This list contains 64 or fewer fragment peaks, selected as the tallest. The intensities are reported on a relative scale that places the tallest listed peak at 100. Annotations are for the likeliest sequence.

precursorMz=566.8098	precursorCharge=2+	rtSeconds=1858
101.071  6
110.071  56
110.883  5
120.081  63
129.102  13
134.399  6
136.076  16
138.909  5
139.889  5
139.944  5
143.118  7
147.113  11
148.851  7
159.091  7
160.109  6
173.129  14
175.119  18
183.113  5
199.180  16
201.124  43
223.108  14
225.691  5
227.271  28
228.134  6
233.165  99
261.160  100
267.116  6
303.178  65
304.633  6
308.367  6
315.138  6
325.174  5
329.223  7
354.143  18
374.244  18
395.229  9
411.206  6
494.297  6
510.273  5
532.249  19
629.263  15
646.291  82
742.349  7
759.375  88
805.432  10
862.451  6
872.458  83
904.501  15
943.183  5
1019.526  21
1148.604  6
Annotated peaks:
175.119	y1
303.178	y2
532.249	y5
646.291	y6
759.375	y7
872.458	y8
1019.526	y9
261.160	b2
374.244	b3
629.263	y6-17
315.138	y6-17^2+
742.349	y7-17
233.165	a2
228.134	internal IN
101.071	immonium Q
120.081	immonium F
Leading candidate: IFIINGGDQR
P(correct): 0.99
Molecular formula: C50H81N15O15 | Matched intensity: 64% | Backbone bonds with an ion: 7 of 9 | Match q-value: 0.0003 | Measured neutral mass: 1131.605 Da | Order not shown by the fragments: G6-D8

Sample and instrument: The enzyme used for digestion was trypsin. The experiment used HCD for fragmentation.